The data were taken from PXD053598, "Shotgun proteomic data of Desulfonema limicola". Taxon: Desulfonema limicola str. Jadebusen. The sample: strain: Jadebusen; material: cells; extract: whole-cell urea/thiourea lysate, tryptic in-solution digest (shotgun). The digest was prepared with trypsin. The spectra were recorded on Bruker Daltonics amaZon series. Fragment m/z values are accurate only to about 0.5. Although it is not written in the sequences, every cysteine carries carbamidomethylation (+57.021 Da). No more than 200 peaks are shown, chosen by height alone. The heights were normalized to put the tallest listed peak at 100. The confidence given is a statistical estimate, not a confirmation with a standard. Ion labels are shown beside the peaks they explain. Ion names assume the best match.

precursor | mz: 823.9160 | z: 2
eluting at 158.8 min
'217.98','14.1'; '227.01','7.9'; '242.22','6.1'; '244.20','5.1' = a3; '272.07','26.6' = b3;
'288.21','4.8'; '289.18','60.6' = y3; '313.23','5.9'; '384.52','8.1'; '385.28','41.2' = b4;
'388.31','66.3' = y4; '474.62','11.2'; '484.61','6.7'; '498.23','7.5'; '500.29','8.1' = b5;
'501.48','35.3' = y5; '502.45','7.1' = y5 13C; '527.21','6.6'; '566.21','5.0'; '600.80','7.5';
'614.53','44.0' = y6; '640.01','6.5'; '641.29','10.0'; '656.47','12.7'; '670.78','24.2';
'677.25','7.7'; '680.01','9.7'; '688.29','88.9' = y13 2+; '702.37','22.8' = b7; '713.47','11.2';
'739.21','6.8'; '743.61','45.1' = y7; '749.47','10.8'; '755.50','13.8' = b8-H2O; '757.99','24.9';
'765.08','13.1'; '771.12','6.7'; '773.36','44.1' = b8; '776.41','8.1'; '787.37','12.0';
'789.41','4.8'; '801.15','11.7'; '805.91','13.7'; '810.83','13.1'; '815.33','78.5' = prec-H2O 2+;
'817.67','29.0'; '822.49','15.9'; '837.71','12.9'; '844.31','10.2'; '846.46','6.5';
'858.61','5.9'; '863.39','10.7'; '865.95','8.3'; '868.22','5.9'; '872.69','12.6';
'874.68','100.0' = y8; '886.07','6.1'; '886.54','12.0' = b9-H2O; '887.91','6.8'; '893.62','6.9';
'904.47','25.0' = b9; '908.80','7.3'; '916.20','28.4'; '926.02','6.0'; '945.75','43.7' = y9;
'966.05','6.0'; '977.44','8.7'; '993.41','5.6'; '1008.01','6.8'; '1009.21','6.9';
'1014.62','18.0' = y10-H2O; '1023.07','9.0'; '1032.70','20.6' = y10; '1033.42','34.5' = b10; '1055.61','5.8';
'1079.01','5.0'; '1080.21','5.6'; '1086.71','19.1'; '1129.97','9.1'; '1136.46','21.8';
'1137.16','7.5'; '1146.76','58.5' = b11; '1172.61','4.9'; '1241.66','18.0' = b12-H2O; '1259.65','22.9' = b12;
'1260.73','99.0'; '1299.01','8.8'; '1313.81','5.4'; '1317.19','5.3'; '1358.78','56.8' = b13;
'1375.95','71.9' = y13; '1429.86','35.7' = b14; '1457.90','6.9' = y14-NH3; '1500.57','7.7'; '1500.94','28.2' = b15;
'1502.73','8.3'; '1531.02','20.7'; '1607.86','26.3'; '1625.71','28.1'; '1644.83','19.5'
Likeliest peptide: DGVIDDSAMELIVAAK
Match probability: 0.99
Modifications: none
Chemical formula: C70H119N17O26S
Monoisotopic mass: 1645.8233 Da
From protein: Electron transfer flavoprotein, subunit alpha (etfA1, A0A975B9G1)